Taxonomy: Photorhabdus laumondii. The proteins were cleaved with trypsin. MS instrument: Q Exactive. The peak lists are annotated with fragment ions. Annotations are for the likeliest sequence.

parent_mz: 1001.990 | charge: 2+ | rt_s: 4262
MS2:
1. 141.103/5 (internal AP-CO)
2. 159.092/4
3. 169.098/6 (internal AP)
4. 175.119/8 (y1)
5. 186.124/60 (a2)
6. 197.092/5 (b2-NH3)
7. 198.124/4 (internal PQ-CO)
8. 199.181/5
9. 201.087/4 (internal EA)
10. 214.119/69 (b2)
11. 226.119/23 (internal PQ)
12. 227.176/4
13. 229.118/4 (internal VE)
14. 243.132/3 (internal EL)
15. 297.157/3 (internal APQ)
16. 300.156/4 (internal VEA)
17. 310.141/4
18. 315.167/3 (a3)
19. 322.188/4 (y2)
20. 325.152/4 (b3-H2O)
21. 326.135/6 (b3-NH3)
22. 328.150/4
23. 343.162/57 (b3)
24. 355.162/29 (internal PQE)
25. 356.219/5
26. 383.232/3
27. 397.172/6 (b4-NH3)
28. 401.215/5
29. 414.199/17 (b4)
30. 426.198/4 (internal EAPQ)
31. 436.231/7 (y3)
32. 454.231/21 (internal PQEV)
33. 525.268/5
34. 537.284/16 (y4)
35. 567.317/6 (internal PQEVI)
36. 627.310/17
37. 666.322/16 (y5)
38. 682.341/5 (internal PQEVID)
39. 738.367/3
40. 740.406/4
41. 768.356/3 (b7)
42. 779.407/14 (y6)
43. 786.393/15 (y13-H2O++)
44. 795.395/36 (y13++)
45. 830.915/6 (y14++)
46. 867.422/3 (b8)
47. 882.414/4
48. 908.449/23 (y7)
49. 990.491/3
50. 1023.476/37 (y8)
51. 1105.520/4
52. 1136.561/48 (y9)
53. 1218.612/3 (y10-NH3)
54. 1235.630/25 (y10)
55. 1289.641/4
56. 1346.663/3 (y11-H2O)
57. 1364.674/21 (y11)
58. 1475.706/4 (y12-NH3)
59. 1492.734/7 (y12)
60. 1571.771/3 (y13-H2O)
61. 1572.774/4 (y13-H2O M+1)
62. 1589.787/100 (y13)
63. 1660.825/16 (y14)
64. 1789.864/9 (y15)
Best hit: NVEAPQEVIDELETNFR - high, 99%
Modifications: none
Molecular formula: C86H135N23O32
Intensity explained: 91%
Backbone bonds with an ion: 15 of 16
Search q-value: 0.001
Species: Photorhabdus laumondii
Observed mass: 2001.965 Da
Cleavage: one end was not made by the enzyme